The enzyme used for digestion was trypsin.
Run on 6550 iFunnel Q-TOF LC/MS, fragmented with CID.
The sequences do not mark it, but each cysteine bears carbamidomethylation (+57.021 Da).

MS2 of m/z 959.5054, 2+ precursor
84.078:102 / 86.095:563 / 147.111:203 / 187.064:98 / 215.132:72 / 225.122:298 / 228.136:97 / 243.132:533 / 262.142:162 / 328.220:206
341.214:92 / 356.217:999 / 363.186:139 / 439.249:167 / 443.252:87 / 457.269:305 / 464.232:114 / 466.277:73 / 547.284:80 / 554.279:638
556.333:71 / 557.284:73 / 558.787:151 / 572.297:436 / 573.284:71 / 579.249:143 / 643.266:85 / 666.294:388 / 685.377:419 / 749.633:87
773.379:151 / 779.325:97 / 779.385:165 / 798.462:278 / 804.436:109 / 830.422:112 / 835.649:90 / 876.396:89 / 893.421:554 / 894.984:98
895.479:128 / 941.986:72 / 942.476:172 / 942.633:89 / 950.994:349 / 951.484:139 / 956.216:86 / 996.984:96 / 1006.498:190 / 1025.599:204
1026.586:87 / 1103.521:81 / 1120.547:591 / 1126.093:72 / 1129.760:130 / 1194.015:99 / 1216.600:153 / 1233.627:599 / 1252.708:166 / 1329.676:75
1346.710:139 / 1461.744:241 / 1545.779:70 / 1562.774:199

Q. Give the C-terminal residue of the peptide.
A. K = lysine.

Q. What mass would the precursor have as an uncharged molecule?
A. Multiplying (m/z − 1.00728) by 2 gives a neutral mass of 1916.996 Da.

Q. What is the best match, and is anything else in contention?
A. [Acetyl]-SLLTDLLNLNLSDTTDK
Reliability: very high

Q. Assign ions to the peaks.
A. 147.111 y1, 262.142 y2, 363.186 y3, 464.232 y4, 666.294 y6, 779.385 y7, 893.421 y8, 1006.498 y9, 1120.547 y10, 1233.627 y11, 1346.710 y12, 1461.744 y13, 1562.774 y14, 894.984 y16²⁺, 243.132 b2, 356.217 b3, 457.269 b4, 572.297 b5, 685.377 b6, 798.462 b7, 1025.599 b9, 1252.708 b11, 876.396 y8-NH3, 1103.521 y10-NH3, 1216.600 y11-NH3, 1329.676 y12-NH3, 1545.779 y14-NH3, 773.379 y14-NH3²⁺, 225.122 b2-H2O, 439.249 b4-H2O, 554.279 b5-H2O, 895.479 b8-NH3, 328.220 a3, 950.994 prec-NH3²⁺, 228.136 int LN, 443.252 int LLTD, 86.095 immonium L/I

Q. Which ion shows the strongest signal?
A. The peak at m/z 356.217 comes from b3, that is, the first 3 residues (SLL), charge 1+.

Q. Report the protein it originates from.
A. Glutamine synthetase (L484_001109, W9SNP7, Morus notabilis), residues 2 to 18.

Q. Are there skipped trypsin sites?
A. Zero missed sites.

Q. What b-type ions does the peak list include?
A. b2, b3, b4, b5, b6, b7, b9 and b11.